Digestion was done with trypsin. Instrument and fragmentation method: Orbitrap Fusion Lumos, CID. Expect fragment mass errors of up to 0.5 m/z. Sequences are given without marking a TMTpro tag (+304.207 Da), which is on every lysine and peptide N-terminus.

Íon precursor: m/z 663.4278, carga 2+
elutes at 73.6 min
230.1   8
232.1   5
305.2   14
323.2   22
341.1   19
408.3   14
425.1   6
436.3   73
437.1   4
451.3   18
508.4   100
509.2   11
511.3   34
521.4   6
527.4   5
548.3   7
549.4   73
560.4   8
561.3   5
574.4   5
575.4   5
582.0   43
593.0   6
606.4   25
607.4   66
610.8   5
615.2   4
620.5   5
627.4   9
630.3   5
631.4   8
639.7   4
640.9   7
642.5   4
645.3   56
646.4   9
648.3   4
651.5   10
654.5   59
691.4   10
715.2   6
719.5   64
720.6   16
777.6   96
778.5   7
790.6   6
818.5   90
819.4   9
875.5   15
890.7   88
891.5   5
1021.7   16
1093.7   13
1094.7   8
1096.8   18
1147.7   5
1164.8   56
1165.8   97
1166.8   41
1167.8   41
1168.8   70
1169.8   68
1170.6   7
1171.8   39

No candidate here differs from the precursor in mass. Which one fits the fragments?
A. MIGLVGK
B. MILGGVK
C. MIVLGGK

It is A, MIGLVGK. A count of matched b and y ions gives 11 for A, 8 for B and 9 for C.

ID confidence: 0.98
Identified fragments: 408.3 = a1 | 436.3 = b1 | 451.3 = y1 | 508.4 = y2 | 521.4 = a2 | 549.4 = b2 | 606.4 = b3 | 607.4 = y3 | 654.5 = p-H2O^2 | 691.4 = a4 | 719.5 = b4 | 720.6 = y4 | 777.6 = y5 | 778.5 = y5 13C | 790.6 = a5 | 818.5 = b5 | 819.4 = b5 13C | 875.5 = b6 | 890.7 = y6 | 891.5 = y6 13C